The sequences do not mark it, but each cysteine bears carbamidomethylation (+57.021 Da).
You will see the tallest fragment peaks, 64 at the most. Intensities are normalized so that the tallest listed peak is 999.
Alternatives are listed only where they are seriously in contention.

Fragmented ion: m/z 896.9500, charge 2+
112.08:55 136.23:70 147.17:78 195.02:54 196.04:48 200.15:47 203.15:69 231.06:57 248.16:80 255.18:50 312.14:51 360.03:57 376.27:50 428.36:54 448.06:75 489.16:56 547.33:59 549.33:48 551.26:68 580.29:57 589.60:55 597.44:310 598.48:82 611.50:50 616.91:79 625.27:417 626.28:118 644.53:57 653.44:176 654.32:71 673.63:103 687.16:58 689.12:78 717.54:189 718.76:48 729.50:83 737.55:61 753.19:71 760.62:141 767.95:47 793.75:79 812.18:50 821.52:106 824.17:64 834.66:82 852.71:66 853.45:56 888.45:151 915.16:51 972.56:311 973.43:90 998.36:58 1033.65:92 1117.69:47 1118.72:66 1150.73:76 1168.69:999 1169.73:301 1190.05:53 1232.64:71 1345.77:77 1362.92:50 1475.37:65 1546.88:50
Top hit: MVEAGHPVPDAAGIEATK (near certain, 99%)
Elemental formula: C77H125N21O26S; Matched intensity: 57%; Order taken from the database: M1-E3, P7-V8, P9-D10, A11-G13, I14-A16
Peak annotations: y1 147.17 | a2 203.15 | y2 248.16 | b3 360.03 | a6 597.44 | b6 625.27 | b6 iso1 626.28 | y13(2+) 653.44 | y15(2+) 717.54 | y8 760.62 | b8 821.52 | y10 972.56 | y10 iso1 973.43 | b10 1033.65 | y12-18 1150.73 | y12 1168.69 | y12 iso1 1169.73 | b13 1232.64 | y14 1362.92

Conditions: Organism(s): Methylorubrum extorquens PA1. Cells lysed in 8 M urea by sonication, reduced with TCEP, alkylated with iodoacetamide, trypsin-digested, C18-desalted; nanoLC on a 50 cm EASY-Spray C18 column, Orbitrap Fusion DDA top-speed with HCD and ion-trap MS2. Sample details: strain: PA1; material: bacterial cells. Proteolysis was carried out with trypsin. The instrument was Orbitrap Fusion, and the fragmentation method was HCD. Low-resolution MS/MS; allow 0.5 m/z on fragment masses.